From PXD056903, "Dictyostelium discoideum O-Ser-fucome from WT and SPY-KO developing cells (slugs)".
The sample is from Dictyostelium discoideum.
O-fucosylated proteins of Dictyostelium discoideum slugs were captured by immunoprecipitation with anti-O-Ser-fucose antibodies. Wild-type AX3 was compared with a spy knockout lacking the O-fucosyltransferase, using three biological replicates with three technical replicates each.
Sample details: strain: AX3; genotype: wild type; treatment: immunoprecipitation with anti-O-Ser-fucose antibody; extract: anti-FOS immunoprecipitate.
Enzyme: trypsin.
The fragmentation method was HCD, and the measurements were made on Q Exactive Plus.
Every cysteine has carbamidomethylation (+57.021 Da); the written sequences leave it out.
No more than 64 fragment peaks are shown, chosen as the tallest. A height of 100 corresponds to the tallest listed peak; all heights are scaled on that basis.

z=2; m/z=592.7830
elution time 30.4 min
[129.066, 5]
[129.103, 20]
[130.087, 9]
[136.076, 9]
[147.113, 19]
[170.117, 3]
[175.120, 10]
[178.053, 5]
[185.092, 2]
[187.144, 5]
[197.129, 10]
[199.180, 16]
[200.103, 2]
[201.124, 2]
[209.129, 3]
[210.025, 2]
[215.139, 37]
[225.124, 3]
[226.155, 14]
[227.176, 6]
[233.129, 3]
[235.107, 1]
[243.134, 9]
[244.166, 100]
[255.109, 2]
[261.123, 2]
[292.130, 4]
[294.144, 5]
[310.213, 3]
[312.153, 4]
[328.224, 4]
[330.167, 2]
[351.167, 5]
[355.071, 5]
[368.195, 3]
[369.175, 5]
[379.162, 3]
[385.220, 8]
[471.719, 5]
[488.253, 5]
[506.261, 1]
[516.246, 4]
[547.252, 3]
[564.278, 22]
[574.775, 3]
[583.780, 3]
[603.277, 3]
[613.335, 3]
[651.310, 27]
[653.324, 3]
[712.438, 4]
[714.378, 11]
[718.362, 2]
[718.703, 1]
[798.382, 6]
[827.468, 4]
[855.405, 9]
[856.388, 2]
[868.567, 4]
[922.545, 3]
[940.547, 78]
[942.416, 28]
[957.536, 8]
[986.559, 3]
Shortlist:
  EISGFSPYER: confident, 99%
PTMs: none
Monoisotopic mass: 1183.5510 Da
Precursor mass error: +0.4 ppm
Cleavages seen: 6 of 9
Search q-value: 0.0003
Protein's organism: Dictyostelium discoideum
Measured neutral mass: 1183.551 Da
Residues the ladder does not order: E1-I2, P7-E9
What each peak is: immonium Y (136.076), y1 (175.120), a2 (215.139), b2-H2O (225.124), b2 (243.134), int. SGF (292.130), b3-H2O (312.153), b3 (330.167), b4-H2O (369.175), int. SGFS (379.162), y8^2+ (471.719), b5-H2O (516.246), y4-NH3 (547.252), y4 (564.278), prec-H2O^2+ (583.780), b6-H2O (603.277), y5 (651.310), y6 (798.382), y7 (855.405)
Another precursor seems to contribute: LLTIDRLDPK, charge 2, m/z 592.36; its peaks: y1 (147.113), b2 (227.176), y2 (244.166), b3 (328.224), b6 (712.438), b8 (940.547), y8 (957.536)